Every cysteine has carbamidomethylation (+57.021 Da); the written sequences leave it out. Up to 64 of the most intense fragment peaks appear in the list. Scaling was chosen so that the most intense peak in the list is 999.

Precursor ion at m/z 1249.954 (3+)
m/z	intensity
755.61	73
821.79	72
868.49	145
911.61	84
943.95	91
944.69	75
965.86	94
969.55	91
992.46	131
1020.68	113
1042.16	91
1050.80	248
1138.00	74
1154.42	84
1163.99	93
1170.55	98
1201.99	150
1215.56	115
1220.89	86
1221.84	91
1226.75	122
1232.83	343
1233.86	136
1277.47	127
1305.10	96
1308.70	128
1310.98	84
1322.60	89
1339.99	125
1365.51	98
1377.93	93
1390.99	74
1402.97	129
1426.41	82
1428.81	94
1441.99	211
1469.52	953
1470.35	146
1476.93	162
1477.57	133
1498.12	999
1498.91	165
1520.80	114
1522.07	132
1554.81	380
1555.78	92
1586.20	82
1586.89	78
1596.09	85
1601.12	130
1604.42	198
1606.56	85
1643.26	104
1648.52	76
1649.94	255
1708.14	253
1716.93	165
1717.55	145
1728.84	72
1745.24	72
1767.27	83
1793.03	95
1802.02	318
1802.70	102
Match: FAQLLEEIKQQLNSTADAVQEQDQQLSNNFGLQ
Est. probability: 90%
Mods: none; Elemental formula: C161H255N45O58; Calculated monoisotopic mass: 3746.8388 Da; Intensity explained: 14%; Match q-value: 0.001; Taxon: Staphylococcus aureus; Neutral mass: 3746.840 Da
Fragment matches: 1050.80 [b19(2+)], 1441.99 [b12], 1402.97 [y25(2+)], 1520.80 [y13], 1020.68 [y9], 965.86 [b17(2+)], 1428.81 [b25(2+)], 1586.20 [b28(2+)], 1648.52 [y14], 944.69 [b8], 821.79 [b14(2+)], 1745.24 [b31(2+)]

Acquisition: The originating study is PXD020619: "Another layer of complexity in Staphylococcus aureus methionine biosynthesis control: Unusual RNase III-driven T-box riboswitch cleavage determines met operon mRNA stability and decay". The sample was sourced from Staphylococcus aureus subsp. aureus str. Newman. The sample: strain: Newman; material: cells; medium: chemically defined medium without methionine; treatment: methionine addition after methionine deprivation; dose: 10 mM methionine. Digest: trypsin. Expect fragment mass errors of up to 0.5 m/z.